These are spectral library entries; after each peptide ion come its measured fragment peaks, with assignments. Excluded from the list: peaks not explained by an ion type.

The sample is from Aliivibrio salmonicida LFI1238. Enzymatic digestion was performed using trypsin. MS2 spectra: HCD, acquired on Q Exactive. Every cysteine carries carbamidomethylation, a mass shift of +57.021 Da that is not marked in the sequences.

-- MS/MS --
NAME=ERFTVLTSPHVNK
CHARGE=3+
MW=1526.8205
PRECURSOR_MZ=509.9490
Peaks
129.102  1000 y1-H2O
633.335  352 b5
594.336  188 y5
534.267  173 b4
605.341  131 a5
746.420  129 b6
297.672  120 y5++
147.113  118 y1
782.416  116 y7
130.086  101 y1-NH3
497.283  99 y4
110.072  97 imm(H)
360.224  90 y3
261.156  74 y2
681.367  71 y6
516.256  62 b4-H2O
120.081  60 imm(F)
334.188  48 PHV internal
249.145  41 y4++
718.424  40 a6
829.456  36 b7-H2O
304.141  30 SPH-H2O internal
423.198  30 TSPH internal
269.124  29 b2-NH3
322.151  27 SPH internal
934.500  27 b8
615.327  27 b5-H2O
286.152  25 b2
503.944  23 p-H2O+++
448.229  22 PHVN internal
895.502  20 y8
584.809  20 b10++
847.466  19 b7
244.129  19 y2-NH3
506.273  19 a4
480.254  16 y4-NH3
341.188  16 y6++
391.711  15 y7++
663.357  15 y6-H2O
577.308  15 y5-NH3
Assignment confidence: confident, 99%

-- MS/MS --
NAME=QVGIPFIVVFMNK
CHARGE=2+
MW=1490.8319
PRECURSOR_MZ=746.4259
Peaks
285.156  1000 b3
200.139  972 a2
228.134  764 b2
245.128  631 PF internal
267.145  616 b3-H2O
1094.607  594 y9
358.212  574 IPF internal
120.081  512 imm(F)
457.281  455 PFIV internal
539.265  399 y4
217.134  376 PF-CO internal
380.229  367 b4-H2O
261.157  359 y2
211.108  321 b2-NH3
129.102  287 y1-H2O
556.349  262 PFIVV internal
638.333  242 y5
210.124  239 b2-H2O
268.129  198 b3-NH3
392.196  187 y3
370.245  186 a4
703.418  180 PFIVVF internal
737.396  171 y6
147.113  163 y1
398.240  132 b4
850.487  120 y7
244.129  107 y2-NH3
130.086  94 y1-NH3
1264.714  81 y11
604.350  77 y10++
997.551  76 y8
183.149  65 IP-CO internal
104.053  62 imm(M)
836.504  53 b8-H2O
548.308  52 y9++ iso1
247.144  48 VF internal
213.160  48 IV internal
243.145  45 y2-H2O
346.212  44 VVF internal
185.165  44 IV-CO internal
547.807  43 y9++
935.571  42 b9-H2O
199.144  42 VV internal
381.210  40 b4-NH3
211.144  39 IP internal
1077.582  38 y9-NH3
459.296  37 FIVV internal
375.169  37 y3-NH3
279.116  37 FM internal
312.228  36 IVV internal
415.235  35 GIPF internal
251.121  35 FM-CO internal
393.160  33 FMN internal
268.165  31 GIP internal
Assignment confidence: confident, 99%